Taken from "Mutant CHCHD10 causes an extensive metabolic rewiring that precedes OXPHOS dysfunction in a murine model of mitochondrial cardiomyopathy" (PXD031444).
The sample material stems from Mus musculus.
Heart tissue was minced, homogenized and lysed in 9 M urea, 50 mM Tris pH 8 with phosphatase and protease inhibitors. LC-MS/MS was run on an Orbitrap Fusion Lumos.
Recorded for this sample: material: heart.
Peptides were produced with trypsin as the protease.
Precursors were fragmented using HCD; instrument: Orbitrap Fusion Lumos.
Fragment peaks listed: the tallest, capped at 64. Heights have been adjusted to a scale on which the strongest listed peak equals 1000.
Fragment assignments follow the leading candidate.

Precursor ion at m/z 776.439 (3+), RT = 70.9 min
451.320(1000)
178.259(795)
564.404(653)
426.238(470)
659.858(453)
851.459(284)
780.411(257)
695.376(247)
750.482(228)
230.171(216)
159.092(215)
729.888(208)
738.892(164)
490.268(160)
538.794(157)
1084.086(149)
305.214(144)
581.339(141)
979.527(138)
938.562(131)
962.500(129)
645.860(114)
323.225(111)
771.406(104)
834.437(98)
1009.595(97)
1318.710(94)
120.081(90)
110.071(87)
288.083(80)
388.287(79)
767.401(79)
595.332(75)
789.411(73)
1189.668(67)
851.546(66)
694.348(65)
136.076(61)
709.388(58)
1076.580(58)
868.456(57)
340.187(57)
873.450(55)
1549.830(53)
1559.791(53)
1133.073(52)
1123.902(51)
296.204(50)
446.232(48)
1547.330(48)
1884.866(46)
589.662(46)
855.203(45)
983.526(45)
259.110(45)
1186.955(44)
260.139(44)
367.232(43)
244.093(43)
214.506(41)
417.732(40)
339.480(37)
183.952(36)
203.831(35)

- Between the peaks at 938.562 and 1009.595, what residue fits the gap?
  For a gap of 71.033, the match is alanine (A), with residue mass 71.037.

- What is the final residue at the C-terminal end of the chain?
  K (lysine).

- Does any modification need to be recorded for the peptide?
  Yes, it is modified: a TMTpro tag on the N-terminus and a TMTpro tag on K14.

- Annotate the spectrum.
  451.320 is y1, 564.404 is y2, 750.482 is y3, 938.562 is y5, 1009.595 is y6, 426.238 is b4^2+, 979.527 is b5, 490.268 is b5^2+, 1076.580 is b6, 538.794 is b6^2+, 1189.668 is b7, 595.332 is b7^2+, 1318.710 is b8, 659.858 is b8^2+, 695.376 is b9^2+, 738.892 is b10^2+, 789.411 is b11^2+, 367.232 is y3-NH3^2+, 834.437 is b4-NH3, 962.500 is b5-NH3, 729.888 is b10-H2O^2+, 780.411 is b11-H2O^2+, 873.450 is b12-H2O^2+, 244.093 is int DQ, 340.187 is int PLE, 120.081 is imm(F), 159.092 is imm(W), 305.214 is whole tag

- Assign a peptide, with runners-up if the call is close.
  (tmtpro)-QRFDQPLEASTWLK(tmtpro) (secure)

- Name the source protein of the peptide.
  Small ribosomal subunit protein mS29 (Dap3, Q9ER88), residues 169 to 182.

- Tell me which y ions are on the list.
  y1, y2, y3, y5 and y6.

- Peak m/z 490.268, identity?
  m/z 490.268 is assigned as b5^2+, that is, the first 5 residues (QRFDQ), charge 2+.

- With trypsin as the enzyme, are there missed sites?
  After R2; 1 in total.